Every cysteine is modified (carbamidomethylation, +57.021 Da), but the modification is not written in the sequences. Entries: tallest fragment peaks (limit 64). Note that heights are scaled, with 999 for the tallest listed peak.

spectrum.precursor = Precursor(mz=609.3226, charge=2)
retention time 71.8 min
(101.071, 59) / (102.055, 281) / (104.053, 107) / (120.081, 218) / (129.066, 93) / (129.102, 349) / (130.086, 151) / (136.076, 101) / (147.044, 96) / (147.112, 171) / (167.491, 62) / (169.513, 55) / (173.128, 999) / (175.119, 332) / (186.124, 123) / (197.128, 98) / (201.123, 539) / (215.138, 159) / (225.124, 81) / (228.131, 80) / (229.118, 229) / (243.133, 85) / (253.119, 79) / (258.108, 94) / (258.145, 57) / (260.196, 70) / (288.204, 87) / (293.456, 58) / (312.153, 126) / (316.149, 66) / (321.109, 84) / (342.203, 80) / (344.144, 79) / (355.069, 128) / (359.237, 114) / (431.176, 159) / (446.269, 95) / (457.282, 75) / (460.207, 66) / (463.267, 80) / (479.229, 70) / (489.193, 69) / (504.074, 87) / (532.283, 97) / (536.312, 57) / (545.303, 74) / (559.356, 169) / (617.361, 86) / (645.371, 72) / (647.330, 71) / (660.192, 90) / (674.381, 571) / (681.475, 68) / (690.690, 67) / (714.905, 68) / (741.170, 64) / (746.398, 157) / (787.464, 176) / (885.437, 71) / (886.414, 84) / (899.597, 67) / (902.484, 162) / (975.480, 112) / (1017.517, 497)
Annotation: {"175.12": "y1", "288.20": "y2", "359.24": "y3", "446.27": "y4", "559.36": "y5", "674.38": "y6", "787.46": "y7", "902.48": "y8", "1017.52": "y9", "201.12": "b2", "316.15": "b3", "431.18": "b4", "173.13": "a2", "229.12": "LD internal", "342.20": "IDL internal", "344.14": "LDD internal"}
Likeliest peptide: SLDDIDLSALR
Confidence: high
Modifications: none; Formula: C51H88N14O20; Monoisotopic mass: 1216.6299 Da; Backbone bonds with an ion: 9 of 10; Protein match: Misshapen-like kinase 1 (MINK1, Q8N4C8); Stretches of unproven order: S1-L2

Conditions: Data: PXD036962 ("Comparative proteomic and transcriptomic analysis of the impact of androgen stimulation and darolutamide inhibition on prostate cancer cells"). Taxon: Homo sapiens. Experimental condition: strain: VCaP; material: prostate cancer cell line. Digestion was done with trypsin. Note that the data were acquired on Q Exactive Plus with HCD fragmentation.